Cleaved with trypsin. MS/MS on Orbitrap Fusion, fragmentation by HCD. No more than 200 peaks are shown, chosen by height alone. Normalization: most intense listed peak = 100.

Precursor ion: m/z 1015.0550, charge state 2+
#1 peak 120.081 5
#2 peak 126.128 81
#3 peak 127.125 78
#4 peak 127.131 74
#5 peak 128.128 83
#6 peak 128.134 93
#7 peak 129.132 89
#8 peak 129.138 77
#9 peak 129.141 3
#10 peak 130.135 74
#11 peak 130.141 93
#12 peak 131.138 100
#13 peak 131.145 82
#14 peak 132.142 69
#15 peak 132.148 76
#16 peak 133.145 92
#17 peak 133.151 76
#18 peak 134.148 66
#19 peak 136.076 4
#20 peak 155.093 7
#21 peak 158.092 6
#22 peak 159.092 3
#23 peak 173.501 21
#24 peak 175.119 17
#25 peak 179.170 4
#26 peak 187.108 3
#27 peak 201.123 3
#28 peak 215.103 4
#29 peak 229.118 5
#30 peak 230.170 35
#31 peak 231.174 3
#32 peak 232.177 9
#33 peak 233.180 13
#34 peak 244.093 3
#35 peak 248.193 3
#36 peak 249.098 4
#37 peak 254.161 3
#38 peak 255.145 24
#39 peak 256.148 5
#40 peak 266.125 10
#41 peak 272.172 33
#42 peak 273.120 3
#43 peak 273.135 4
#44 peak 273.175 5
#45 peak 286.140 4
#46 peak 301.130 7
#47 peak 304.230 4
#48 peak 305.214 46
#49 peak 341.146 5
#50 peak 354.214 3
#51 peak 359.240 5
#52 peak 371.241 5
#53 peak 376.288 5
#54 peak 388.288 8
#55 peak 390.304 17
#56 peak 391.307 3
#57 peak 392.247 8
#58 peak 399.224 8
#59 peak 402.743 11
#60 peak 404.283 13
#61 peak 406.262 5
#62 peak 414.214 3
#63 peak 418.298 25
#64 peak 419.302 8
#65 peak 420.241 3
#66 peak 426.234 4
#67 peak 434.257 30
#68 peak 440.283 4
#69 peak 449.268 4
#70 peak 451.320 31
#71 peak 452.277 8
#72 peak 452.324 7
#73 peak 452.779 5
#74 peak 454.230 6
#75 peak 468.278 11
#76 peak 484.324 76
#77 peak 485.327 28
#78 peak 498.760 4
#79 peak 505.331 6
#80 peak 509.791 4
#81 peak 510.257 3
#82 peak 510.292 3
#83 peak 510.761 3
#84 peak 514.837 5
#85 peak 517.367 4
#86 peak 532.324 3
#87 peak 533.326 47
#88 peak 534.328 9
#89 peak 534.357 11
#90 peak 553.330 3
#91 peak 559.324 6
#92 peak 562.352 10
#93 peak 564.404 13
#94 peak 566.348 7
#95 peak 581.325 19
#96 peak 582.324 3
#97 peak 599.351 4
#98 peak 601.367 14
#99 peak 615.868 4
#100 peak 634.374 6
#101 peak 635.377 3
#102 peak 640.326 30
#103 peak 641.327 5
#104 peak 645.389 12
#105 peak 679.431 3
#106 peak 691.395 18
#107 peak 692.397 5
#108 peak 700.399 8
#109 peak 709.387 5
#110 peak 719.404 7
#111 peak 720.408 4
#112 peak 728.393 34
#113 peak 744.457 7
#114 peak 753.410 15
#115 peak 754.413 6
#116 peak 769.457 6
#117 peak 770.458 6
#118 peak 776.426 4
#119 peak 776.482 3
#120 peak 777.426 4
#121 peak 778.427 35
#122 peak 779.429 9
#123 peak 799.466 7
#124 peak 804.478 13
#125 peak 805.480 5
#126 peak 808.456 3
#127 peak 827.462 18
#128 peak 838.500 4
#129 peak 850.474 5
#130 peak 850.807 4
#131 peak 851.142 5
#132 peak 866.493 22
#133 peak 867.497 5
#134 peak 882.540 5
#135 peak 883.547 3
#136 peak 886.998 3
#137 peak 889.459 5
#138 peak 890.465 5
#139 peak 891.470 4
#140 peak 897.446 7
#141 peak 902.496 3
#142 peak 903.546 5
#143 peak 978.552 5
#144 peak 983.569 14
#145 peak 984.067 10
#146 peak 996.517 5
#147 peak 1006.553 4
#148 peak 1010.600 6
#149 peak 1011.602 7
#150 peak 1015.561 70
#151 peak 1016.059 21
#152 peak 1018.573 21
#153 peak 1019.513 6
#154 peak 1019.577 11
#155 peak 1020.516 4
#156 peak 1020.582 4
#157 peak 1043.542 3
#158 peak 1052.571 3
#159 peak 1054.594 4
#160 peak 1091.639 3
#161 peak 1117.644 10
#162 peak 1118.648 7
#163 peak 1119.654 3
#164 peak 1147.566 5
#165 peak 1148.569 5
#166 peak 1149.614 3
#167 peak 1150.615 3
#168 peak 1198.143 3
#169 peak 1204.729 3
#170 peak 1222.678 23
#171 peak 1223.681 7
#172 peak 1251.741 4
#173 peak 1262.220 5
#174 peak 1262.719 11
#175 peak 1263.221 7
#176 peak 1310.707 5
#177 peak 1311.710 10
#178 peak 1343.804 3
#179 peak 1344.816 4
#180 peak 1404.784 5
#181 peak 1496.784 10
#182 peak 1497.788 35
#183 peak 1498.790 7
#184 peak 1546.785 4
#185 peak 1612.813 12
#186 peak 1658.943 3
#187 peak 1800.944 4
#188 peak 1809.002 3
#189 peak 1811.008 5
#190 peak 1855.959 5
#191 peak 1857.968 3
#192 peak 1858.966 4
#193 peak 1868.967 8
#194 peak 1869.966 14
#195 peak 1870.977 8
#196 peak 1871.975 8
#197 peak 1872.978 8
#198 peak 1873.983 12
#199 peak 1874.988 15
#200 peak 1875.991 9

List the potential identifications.
(tmtpro)-LDWGNEQLGLDLVPR, probability 99%

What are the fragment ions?
131.138 → reporter ion
130.141 → reporter ion
128.134 → reporter ion
133.145 → reporter ion
129.132 → reporter ion
128.128 → reporter ion
131.145 → reporter ion
126.128 → reporter ion
127.125 → reporter ion
129.138 → reporter ion
133.151 → reporter ion
484.324 → y4
132.148 → reporter ion
130.135 → reporter ion
127.131 → reporter ion
132.142 → reporter ion
134.148 → reporter ion
533.326 → b2
305.214 → cleaved tag
272.172 → y2
485.327 → y4 M+1
418.298 → b1
255.145 → y2-NH3
390.304 → a1
175.119 → y1
1496.784 → y13
534.328 → b2 M+1
419.302 → b1 M+1
399.224 → int(LGLD)
719.404 → b3
1011.602 → y9 M+1
769.457 → y7
1019.513 → b6
158.092 → y1-NH3
505.331 → a2
770.458 → y7 M+1
1010.600 → y9
890.465 → b5
1148.569 → b7 M+1
273.175 → y2 M+1
371.241 → y3
882.540 → y8
1310.707 → y12
1147.566 → b7
256.148 → y2-NH3 M+1
599.351 → y5
776.426 → b4
720.408 → b3 M+1
286.140 → int(GLD)
777.426 → b4 M+1
891.470 → b5 M+1
1020.516 → b6 M+1
883.547 → y8 M+1
391.307 → a1 M+1
354.214 → y3-NH3
254.161 → y2-H2O
159.092 → imm W
129.141 → reporter ion